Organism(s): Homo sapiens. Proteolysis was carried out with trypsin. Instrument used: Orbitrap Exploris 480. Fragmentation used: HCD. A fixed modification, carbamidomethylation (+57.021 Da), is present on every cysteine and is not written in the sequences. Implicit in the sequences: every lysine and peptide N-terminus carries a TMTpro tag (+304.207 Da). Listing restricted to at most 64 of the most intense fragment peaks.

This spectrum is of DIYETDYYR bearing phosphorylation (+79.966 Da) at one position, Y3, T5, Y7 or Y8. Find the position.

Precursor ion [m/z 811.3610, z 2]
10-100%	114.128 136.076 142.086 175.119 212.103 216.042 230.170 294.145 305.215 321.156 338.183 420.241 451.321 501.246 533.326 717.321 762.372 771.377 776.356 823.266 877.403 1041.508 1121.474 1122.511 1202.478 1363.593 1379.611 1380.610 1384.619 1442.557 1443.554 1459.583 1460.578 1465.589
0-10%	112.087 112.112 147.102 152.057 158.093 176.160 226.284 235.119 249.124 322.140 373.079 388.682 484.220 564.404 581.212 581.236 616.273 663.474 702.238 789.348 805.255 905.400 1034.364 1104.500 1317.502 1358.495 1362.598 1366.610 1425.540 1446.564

The residue carrying it is Y3: DIY(ph)ETDYYR. Y3, not T5, is consistent with y5 at 717.321, b3 at 776.356 and b4 at 905.400. With the modification on Y3 there is a fit to y3 at 501.246, y5 at 717.321 and b6 at 1121.474; with it on Y7 there is not. With the modification on Y3 there is a fit to y2 at 338.183, y3 at 501.246 and b6 at 1121.474; with it on Y8 there is not.

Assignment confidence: confident, 99%
Peak assignments: y1 (175.119) | y2 (338.183) | y3 (501.246) | y4 (616.273) | y5 (717.321) | y8 (1202.478) | b1 (420.241) | b2 (533.326) | b3 (776.356) | b4 (905.400) | b6 (1121.474) | y1-NH3 (158.093) | y2-NH3 (321.156) | y3-NH3 (484.220) | a4 (877.403) | precursor-H3PO4++ (762.372) | int. Y(ph)E (373.079) | imm(R-NH3) (112.087) | imm(Y) (136.076) | imm(Y(ph)) (216.042) | tag ion (305.215)